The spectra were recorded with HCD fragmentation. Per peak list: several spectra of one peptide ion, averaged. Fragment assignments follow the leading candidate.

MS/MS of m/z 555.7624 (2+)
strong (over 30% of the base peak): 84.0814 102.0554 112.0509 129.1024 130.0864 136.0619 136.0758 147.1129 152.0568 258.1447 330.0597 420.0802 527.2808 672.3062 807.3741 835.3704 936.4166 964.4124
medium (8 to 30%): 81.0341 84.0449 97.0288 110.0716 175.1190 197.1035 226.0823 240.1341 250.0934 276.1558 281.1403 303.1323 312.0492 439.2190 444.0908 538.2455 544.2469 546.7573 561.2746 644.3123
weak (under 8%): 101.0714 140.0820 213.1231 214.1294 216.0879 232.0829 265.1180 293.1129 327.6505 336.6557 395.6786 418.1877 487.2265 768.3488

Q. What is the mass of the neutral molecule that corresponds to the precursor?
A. A neutral mass of 1109.510 Da follows from (m/z − 1.00728) × 2.

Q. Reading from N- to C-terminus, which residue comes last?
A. Lysine (K).

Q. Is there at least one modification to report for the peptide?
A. No, nothing to report.

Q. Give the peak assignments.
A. b7 at 672.3062, imm Y at 136.0758, y1 at 147.1129, y1-H2O at 129.1024, a8 at 807.3741, y1-NH3 at 130.0864, imm K-NH3 at 84.0814, b8 at 835.3704, b9 at 964.4124, y2-H2O at 258.1447, a9 at 936.4166, imm E at 102.0554, y2 at 276.1558, a7 at 644.3123, imm E-H2O at 84.0449, y3 at 439.2190, b6 at 544.2469, precursor-H2O^2 at 546.7573, b2-NH3 at 197.1035, b2 at 214.1294, b7^2 at 336.6557, imm Q at 101.0714, y7 at 768.3488, b8^2 at 418.1877, b5 at 487.2265, b7-H2O^2 at 327.6505

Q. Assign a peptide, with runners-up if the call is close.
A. GREGSGQYEK [99%]

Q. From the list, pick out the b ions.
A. b2, b5, b6, b7, b8 and b9.

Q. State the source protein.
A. 3-isopropylmalate dehydrogenase (leuB, P30125), residues 151 to 160.

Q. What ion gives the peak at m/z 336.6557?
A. You are looking at b7^2 at m/z 336.6557, which corresponds to the first 7 residues (GREGSGQ), charge 2+.

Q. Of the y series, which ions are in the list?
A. y1, y2, y3 and y7.